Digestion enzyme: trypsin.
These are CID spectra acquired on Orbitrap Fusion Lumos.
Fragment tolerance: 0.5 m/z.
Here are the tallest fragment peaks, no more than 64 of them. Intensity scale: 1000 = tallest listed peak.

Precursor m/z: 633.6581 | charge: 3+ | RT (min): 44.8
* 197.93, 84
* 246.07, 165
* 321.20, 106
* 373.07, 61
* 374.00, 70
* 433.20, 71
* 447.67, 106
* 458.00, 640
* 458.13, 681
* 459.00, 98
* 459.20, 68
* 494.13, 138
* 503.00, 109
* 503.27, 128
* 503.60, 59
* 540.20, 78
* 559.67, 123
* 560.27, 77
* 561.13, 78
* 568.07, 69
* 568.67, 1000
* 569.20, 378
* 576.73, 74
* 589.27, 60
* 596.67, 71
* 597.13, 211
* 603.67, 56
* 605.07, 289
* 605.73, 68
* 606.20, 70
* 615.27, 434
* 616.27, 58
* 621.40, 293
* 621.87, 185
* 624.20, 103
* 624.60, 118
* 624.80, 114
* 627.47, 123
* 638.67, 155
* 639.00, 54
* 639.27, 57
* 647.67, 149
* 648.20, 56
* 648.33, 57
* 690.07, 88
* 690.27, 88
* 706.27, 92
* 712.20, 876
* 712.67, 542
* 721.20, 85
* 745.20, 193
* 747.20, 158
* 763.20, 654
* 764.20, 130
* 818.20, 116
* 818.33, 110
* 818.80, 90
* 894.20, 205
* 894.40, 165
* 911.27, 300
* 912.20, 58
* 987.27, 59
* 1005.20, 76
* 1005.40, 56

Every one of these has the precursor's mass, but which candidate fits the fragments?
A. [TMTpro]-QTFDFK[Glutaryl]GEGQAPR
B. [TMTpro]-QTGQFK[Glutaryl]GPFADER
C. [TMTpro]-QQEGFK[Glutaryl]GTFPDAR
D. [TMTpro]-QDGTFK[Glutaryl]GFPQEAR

Candidate C: [TMTpro]-QQEGFK[Glutaryl]GTFPDAR. b and y ions matched: 2 for A, 2 for B, 17 for C and 11 for D.

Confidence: fairly high
Fragment matches: 246.07: y2+, 373.07: y7-H2O++, 433.20: b1+, 458.13: y4+, 459.00: y4+ 13C, 494.13: y8-H2O++, 503.27: y8++, 559.67: b6-H2O++, 561.13: b2+, 568.67: b6++, 576.73: y9++, 597.13: b7++, 605.07: y5+, 638.67: b8-H2O++, 647.67: b8++, 690.07: b3+, 706.27: y6+, 712.20: b9-H2O++, 721.20: b9++, 747.20: b4+, 763.20: y7+, 764.20: y7+ 13C, 818.20: b11-H2O++, 894.20: b5+, 1005.20: y8+